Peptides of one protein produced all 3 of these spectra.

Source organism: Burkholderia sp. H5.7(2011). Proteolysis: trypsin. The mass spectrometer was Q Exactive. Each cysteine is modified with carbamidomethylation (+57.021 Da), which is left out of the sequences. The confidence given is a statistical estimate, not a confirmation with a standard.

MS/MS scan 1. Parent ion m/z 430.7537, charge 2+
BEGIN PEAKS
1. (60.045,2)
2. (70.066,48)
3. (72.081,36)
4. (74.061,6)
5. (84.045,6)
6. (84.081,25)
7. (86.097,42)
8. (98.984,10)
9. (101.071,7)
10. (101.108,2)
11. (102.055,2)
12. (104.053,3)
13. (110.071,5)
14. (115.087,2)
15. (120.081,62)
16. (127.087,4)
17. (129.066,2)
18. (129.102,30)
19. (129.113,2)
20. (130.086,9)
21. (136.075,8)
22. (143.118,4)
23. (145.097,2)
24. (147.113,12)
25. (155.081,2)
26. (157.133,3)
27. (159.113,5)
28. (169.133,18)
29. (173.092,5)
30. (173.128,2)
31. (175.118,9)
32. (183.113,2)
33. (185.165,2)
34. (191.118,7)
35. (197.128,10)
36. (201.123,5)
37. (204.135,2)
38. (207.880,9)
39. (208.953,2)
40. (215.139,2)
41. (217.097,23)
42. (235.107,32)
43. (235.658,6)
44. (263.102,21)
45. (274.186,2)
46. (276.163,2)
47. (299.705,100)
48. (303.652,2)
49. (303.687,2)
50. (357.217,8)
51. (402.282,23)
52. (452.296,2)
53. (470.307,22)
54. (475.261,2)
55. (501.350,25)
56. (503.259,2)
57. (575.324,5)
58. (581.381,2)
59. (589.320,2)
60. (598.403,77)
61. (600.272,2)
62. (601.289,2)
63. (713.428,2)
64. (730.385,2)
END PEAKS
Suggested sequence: FDPVVRK
Estimated probability: 0.98
Peak identities: imm(P) at 70.066; imm(V) at 72.081; imm(K-NH3) at 84.081; imm(K) at 101.108; imm(F) at 120.081; y1-H2O+ at 129.102; imm(R) at 129.113; y1-NH3+ at 130.086; y1+ at 147.113; internal PV-CO at 169.133; internal PV at 197.128; a2+ at 235.107; b2+ at 263.102; y5++ at 299.705; y6++ at 357.217; y3+ at 402.282; internal PVVR at 452.296; y4+ at 501.350; y5-NH3+ at 581.381; y5+ at 598.403; y6+ at 713.428

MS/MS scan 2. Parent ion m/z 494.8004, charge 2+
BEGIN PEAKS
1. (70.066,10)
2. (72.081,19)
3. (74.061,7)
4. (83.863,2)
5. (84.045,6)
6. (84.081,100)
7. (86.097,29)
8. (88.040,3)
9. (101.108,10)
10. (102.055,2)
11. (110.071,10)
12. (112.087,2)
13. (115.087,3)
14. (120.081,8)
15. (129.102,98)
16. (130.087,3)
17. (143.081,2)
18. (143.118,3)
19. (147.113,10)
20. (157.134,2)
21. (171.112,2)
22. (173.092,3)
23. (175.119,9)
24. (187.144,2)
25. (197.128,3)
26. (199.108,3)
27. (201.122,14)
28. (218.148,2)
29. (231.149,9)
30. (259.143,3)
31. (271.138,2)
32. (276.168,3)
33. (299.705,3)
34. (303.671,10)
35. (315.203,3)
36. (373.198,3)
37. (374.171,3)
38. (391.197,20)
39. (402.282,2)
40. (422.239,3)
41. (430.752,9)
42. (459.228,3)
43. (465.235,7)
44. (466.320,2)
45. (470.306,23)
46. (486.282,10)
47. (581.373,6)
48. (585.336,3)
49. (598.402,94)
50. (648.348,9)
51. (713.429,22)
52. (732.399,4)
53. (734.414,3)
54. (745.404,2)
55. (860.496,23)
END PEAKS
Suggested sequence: KFDPVVRK
Estimated probability: 0.99
Peak identities: imm(P) at 70.066; imm(V) at 72.081; imm(K-NH3) at 84.081; imm(D) at 88.040; a1+ at 101.108; imm(R-NH3) at 112.087; imm(F) at 120.081; y1-H2O+ at 129.102; y1-NH3+ at 130.087; y1+ at 147.113; internal PV at 197.128; b2-NH3+ at 259.143; b2+ at 276.168; y5++ at 299.705; b3-NH3+ at 374.171; b3+ at 391.197; y3+ at 402.282; y7-NH3++ at 422.239; y7++ at 430.752; precursor-NH3++ at 486.282; y5-NH3+ at 581.373; y5+ at 598.402; y6+ at 713.429; y7+ at 860.496

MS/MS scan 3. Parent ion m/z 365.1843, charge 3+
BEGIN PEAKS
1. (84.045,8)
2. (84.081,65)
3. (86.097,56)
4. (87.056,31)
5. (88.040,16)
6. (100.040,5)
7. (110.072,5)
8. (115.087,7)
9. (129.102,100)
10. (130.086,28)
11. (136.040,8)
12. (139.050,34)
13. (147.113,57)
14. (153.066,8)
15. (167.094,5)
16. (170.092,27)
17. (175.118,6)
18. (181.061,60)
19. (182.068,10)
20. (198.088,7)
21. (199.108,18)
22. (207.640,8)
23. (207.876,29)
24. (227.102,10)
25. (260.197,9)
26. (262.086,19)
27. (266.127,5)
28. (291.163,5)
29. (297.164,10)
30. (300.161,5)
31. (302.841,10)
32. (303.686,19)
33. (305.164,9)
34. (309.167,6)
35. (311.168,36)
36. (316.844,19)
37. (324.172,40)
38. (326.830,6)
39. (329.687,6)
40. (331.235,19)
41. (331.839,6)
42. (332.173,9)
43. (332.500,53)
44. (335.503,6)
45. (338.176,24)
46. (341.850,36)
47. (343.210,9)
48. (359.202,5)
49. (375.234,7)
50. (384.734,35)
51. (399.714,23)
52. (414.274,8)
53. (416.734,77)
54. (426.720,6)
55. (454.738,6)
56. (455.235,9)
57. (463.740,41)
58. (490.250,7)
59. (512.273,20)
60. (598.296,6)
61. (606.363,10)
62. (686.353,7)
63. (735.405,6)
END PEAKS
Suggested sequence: NM[Oxidation]PEKM[Oxidation]AIK
Estimated probability: 0.99
Peak identities: imm(E-H2O) at 84.045; imm(K-NH3) at 84.081; imm(L/I) at 86.097; a1+ at 87.056; y1-H2O+ at 129.102; y1-NH3+ at 130.086; y1+ at 147.113; b2-CH4SO+ at 198.088; y2+ at 260.197; b2+ at 262.086; y5++ at 303.686; y3+ at 331.235; y6-H2O++ at 359.202; y7-CH4SO++ at 384.734; y4-CH4SO+ at 414.274; y7++ at 416.734; y8++ at 490.250; y5+ at 606.363; internal PEKM[Oxidation]AI at 686.353; y6+ at 735.405

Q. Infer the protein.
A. Large ribosomal subunit protein bL33 (rpmG, A0A081V2P5, Burkholderia cepacia).

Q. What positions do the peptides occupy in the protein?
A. NMPEKMAIK (29-37), KFDPVVRK (38-45), FDPVVRK (39-45).

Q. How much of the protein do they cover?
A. The coverage comes to 17 of 55 residues, or 31%.